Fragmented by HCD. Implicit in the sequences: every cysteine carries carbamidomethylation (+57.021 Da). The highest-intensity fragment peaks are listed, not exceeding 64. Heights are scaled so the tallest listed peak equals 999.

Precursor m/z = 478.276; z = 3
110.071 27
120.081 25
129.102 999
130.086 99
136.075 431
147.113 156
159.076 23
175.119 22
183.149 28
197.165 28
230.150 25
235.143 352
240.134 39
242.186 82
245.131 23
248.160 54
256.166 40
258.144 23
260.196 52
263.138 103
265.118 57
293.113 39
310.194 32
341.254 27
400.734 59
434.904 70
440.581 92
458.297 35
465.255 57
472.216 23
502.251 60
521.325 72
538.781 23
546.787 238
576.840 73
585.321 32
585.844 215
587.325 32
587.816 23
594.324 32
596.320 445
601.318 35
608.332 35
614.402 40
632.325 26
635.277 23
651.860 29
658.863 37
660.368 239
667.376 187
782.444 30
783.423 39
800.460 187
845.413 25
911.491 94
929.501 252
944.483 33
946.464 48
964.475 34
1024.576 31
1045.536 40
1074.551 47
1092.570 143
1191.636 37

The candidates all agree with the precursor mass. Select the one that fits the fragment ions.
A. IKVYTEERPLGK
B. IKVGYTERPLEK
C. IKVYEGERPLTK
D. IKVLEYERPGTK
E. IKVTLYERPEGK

It is C, IKVYEGERPLTK. Matched b and y fragment ions: 10 for A, 8 for B, 15 for C, 9 for D and 8 for E.

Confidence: 99%
Matched peaks: 129.102 y1-H2O, 130.086 y1-NH3, 136.075 imm Y, 147.113 y1, 230.150 y2-H2O, 235.143 VY-CO internal, 242.186 b2, 248.160 y2, 263.138 VY internal, 265.118 YE-CO internal, 293.113 YE internal, 341.254 b3, 400.734 y7²⁺, 440.581 y11³⁺, 458.297 y4, 465.255 y8²⁺, 472.216 EGER internal, 546.787 y9²⁺, 596.320 y10²⁺, 614.402 y5, 651.860 y11-NH3²⁺, 660.368 y11²⁺, 782.444 y7-H2O, 800.460 y7, 911.491 y8-H2O, 929.501 y8, 1074.551 y9-H2O, 1092.570 y9, 1191.636 y10